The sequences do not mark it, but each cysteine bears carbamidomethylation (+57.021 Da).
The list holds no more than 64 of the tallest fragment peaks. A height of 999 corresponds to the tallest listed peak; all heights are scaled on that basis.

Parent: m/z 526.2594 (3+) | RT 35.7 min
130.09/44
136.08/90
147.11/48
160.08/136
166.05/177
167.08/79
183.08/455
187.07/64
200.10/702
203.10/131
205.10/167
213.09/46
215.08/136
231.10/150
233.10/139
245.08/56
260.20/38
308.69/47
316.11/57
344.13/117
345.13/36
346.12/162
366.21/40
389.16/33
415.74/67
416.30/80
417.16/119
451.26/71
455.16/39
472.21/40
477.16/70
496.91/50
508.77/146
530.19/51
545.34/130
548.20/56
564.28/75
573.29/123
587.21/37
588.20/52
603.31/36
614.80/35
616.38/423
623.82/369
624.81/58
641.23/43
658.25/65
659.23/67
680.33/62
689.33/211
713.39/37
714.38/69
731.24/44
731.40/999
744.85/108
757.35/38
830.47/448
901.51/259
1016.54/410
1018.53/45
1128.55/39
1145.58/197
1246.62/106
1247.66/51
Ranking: {"AQMTEDAVDAERLK": 0.99}
Modified residues: none | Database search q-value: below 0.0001 | Source protein: Complement C3 (C3, P01024) | Residues: 988-1001 | Termini: one end was not made by the enzyme | Stretches of unproven order: A1-Q2
Fragment ions: 147.11 y1, 260.20 y2, 416.30 y3, 545.34 y4, 616.38 y5, 308.69 y5++, 731.40 y6, 366.21 y6++, 830.47 y7, 415.74 y7++, 901.51 y8, 451.26 y8++, 1016.54 y9, 508.77 y9++, 1145.58 y10, 573.29 y10++, 1246.62 y11, 623.82 y11++, 689.33 y12++, 200.10 b2, 130.09 y1-NH3, 713.39 y6-H2O, 714.38 y6-NH3, 1128.55 y10-NH3, 564.28 y10-H2O++, 614.80 y11-H2O++, 680.33 y12-H2O++, 744.85 y13-NH3++, 183.08 b2-NH3, 658.25 b6-H2O, 659.23 b6-NH3, 187.07 int(DA), 203.10 int(TE-CO), 205.10 int(MT-CO), 213.09 int(TE-H2O), 215.08 int(MT-H2O), 231.10 int(TE), 233.10 int(MT), 245.08 int(ED), 316.11 int(EDA), 346.12 int(TED), 417.16 int(TEDA), 477.16 int(MTED)

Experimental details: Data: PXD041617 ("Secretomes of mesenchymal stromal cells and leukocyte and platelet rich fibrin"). The sample comes from Homo sapiens. Sample conditions: material: L-PRF conditioned medium; extract: conditioned medium, 3 kDa ultrafiltration. Cleaved with trypsin. Spectra from LTQ Orbitrap Elite, fragmentation method HCD.